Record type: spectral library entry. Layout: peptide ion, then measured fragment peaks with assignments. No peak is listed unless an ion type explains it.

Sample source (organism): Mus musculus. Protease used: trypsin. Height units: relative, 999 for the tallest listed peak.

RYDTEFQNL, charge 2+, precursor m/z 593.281
101.07	83	Imm-Q
102.06	44	Imm-E
120.08	999	Imm-F
132.10	45	y1
136.08	170	Imm-Y
229.12	94	y2-NH3
246.14	72	y2
435.20	61	b3
536.25	52	b4
665.29	452	b5
784.36	93	a6
812.35	160	b6
912.42	90	a7
940.41	160	b7
1054.46	46	b8
Assignment confidence: 99%